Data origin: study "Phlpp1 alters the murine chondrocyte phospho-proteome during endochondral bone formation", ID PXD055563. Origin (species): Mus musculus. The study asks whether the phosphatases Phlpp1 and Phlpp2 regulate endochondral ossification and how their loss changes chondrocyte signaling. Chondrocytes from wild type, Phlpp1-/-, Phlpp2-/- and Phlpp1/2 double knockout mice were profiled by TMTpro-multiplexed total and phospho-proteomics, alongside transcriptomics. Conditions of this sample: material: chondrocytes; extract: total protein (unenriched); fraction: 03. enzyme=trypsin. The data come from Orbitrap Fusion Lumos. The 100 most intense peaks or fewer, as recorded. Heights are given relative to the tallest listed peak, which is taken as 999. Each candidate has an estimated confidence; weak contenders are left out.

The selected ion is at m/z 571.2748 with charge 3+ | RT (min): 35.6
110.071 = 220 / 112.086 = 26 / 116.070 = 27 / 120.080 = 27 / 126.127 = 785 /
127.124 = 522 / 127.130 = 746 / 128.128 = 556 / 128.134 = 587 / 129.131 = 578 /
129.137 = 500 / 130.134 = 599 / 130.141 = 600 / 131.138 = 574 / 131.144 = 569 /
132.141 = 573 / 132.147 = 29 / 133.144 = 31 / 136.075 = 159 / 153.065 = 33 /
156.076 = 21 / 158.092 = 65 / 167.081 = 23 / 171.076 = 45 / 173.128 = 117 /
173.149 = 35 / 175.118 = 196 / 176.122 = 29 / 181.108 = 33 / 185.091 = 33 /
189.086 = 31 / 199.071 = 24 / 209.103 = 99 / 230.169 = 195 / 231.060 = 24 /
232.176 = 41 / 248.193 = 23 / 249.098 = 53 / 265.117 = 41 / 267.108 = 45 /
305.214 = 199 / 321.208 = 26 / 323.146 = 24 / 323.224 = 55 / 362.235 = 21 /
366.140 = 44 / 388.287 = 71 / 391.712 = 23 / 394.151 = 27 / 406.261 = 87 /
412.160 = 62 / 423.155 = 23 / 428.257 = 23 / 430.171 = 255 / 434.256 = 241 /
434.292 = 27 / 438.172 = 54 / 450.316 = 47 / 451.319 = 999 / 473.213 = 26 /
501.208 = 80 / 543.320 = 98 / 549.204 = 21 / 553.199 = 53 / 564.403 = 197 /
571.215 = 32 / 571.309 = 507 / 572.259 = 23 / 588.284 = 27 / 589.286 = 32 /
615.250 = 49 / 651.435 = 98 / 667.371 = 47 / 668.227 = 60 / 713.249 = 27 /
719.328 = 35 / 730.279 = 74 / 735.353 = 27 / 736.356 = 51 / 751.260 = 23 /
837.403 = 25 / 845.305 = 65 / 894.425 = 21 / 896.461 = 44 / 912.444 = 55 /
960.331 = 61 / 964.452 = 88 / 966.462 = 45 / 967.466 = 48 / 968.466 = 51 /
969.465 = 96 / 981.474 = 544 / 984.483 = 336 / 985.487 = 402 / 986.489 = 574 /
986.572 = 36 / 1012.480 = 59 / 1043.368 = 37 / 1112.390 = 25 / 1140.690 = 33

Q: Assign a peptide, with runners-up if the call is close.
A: YEHANDDDTSLK(tmtpro)
Probability correct: 99%
Other candidates: none in contention

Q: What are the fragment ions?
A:
110.071 imm H
126.127 reporter
127.124 reporter
127.130 reporter
128.128 reporter
128.134 reporter
129.131 reporter
129.137 reporter
130.134 reporter
130.141 reporter
131.138 reporter
131.144 reporter
132.141 reporter
132.147 reporter
133.144 reporter
136.075 imm Y
265.117 a(2)
305.214 cleaved tag
323.146 HAN internal
412.160 b(3)-H2O
423.155 b(7)²⁺
430.171 b(3)
434.256 y(5)²⁺
434.292 y(1)-NH3
438.172 HAND internal
451.319 y(1)
473.213 a(4)
501.208 b(4)
564.403 y(2)
615.250 b(5)
651.435 y(3)
713.249 b(6)-NH3
730.279 b(6)
845.305 b(7)
960.331 b(8)
1043.368 b(9)-H2O

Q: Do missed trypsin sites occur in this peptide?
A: No missed sites.